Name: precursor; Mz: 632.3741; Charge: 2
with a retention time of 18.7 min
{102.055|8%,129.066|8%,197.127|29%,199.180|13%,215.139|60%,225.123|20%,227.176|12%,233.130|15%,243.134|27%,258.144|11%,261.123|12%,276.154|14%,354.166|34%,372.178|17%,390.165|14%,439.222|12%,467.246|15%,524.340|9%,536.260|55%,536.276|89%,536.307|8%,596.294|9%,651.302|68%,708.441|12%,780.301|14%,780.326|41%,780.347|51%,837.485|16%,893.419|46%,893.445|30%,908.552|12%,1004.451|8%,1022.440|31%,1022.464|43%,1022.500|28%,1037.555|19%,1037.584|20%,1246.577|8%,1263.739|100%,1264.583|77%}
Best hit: LLEAEAIHVIR (confidence 0.90)
Mods: none
Formula: C57H98N16O16
Theoretical neutral mass: 1262.7347 Da
Error: -0.8 ppm
Matched intensity: 19%
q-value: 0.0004
Precursor neutral mass: 1262.734 Da
Stretches of unproven order: A6-I7, H8-R11
Explained peaks:
y4+	524.340
y6+	708.441
y7+	837.485
y8+	908.552
y9+	1037.584
b2+	227.176
b10-H2O++	536.307
a2+	199.180
p+	1263.739
imm E	102.055

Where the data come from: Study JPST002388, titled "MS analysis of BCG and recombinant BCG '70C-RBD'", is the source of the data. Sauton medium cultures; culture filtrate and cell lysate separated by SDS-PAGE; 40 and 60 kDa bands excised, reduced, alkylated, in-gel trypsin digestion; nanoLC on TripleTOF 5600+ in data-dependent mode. Sample details: organism: Mycobacterium bovis BCG; medium: Sauton medium; extract: SDS-PAGE gel band, in-gel trypsin digest. Digestion: trypsin. The mass spectrometer used for acquisition was TripleTOF 5600.